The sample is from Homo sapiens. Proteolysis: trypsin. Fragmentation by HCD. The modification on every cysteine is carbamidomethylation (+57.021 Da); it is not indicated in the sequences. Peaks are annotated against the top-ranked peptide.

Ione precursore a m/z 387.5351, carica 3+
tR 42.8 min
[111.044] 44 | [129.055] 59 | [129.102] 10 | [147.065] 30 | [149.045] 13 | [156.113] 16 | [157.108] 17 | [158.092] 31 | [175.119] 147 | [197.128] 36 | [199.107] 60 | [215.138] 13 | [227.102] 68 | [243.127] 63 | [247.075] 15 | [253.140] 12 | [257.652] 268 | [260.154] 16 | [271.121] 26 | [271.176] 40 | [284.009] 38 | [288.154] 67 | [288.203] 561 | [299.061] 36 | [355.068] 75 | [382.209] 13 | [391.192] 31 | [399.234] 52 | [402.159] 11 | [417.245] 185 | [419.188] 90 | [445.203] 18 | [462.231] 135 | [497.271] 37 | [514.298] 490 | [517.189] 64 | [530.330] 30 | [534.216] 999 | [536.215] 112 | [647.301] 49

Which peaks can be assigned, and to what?
175.119 = y1 +R, 288.203 = y2 +I, 417.245 = y3 +E, 514.298 = y4 +P, 257.652 = y4++, 419.188 = b3 +RMM, 534.216 = b4 +D, 647.301 = b5 +I, 157.108 = y1-H2O, 158.092 = y1-NH3, 271.176 = y2-NH3, 399.234 = y3-H2O, 497.271 = y4-NH3, 271.121 = b2-NH3, 402.159 = b3-NH3, 517.189 = b4-NH3, 260.154 = a2, 391.192 = a3, 199.107 = PE-CO internal, 227.102 = PE internal, 247.075 = MD internal

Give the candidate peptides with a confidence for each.
RMMDIPEIR
Confidence in the match: 99%
Runners-up: none

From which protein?
Protein CMSS1 (CMSS1, Q9BQ75), residues 246 to 254.

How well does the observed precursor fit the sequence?
Compared with the calculated m/z (387.5353), the error amounts to -0.6 ppm.

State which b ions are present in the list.
b3, b4 and b5.